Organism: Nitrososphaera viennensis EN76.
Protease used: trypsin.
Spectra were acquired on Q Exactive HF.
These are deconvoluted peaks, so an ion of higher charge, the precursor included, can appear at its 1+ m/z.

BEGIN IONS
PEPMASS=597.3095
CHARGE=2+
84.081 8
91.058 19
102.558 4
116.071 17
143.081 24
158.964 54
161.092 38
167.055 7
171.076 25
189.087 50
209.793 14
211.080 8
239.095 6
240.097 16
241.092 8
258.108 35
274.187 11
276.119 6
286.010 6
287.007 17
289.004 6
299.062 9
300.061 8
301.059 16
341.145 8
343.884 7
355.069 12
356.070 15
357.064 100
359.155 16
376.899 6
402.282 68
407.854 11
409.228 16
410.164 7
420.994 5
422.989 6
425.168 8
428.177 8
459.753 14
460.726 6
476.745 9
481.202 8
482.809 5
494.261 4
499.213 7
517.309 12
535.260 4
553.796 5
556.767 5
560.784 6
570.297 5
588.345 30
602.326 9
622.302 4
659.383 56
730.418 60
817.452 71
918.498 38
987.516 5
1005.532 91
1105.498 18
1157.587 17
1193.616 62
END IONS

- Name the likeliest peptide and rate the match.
  1) STSTSAAADVRK - very high, 99%

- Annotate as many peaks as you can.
  K-NH3 immonium at 84.081, internal AA at 143.081, a2 at 161.092, b2-H2O at 171.076, b2 at 189.087, b3-H2O at 258.108, b3 at 276.119, b4-H2O at 359.155, y3 at 402.282, y8 2+ at 409.228, y9 2+ at 459.753, y10-H2O 2+ at 494.261, y4 at 517.309, y11 2+ at 553.796, y5 at 588.345, y6 at 659.383, y7 at 730.418, y8 at 817.452, y9 at 918.498, y10-H2O at 987.516, y10 at 1005.532, precursor at 1193.616

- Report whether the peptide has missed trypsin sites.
  The number of missed sites is 1: after R11.

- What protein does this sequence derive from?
  Uncharacterized protein (NVIE_027040, A0A060HVB6), residues 71 to 82.

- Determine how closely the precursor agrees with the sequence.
  Since the calculated m/z is 597.3097, the error works out to -0.3 ppm.